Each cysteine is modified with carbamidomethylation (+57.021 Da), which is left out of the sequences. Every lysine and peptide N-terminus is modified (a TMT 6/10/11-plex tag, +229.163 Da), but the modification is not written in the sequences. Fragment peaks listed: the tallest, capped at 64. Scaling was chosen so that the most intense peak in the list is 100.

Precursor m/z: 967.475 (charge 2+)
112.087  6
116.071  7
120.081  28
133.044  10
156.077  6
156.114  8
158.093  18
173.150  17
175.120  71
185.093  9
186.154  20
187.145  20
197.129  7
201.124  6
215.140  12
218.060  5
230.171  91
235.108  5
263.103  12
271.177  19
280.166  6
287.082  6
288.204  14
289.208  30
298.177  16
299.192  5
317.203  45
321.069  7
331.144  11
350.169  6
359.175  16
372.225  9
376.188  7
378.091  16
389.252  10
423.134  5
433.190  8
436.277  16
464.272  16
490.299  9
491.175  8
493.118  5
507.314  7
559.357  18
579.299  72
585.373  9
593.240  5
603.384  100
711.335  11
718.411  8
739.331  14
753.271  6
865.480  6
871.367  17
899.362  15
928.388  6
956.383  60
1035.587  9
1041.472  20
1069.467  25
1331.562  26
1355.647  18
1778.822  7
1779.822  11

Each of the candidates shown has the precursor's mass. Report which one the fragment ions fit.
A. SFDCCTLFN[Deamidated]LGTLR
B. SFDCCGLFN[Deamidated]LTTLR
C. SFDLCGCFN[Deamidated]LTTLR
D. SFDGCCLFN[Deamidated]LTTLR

B - SFDCCGLFN[Deamidated]LTTLR.

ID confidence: 99%
Peak labels:
m/z 112.09: immonium R-NH3
m/z 120.08: immonium F
m/z 133.04: immonium C(cam)
m/z 158.09: y1-NH3
m/z 175.12: y1
m/z 187.15: internal LT-CO
m/z 197.13: internal LT-H2O
m/z 215.14: internal LT
m/z 218.06: internal CG
m/z 230.17: tag ion
m/z 235.11: internal FD-CO
m/z 263.10: internal FD
m/z 271.18: y2-NH3
m/z 288.20: y2
m/z 289.21: a1
m/z 317.20: b1
m/z 321.07: internal CC
m/z 331.14: internal CGL
m/z 372.23: y3-NH3
m/z 376.19: internal LFN[Deamidated]
m/z 378.09: internal CCG
m/z 389.25: y3
m/z 423.13: internal FDC
m/z 436.28: a2
m/z 464.27: b2
m/z 490.30: y4
m/z 491.18: internal CCGL
m/z 493.12: internal DCCG
m/z 579.30: b3
m/z 585.37: y5-H2O
m/z 603.38: y5
m/z 711.34: a4
m/z 718.41: y6
m/z 739.33: b4
m/z 865.48: y7
m/z 871.37: a5
m/z 899.36: b5
m/z 928.39: a6
m/z 956.38: b6
m/z 1035.59: y9
m/z 1041.47: a7
m/z 1069.47: b7
m/z 1331.56: b9
m/z 1355.65: y11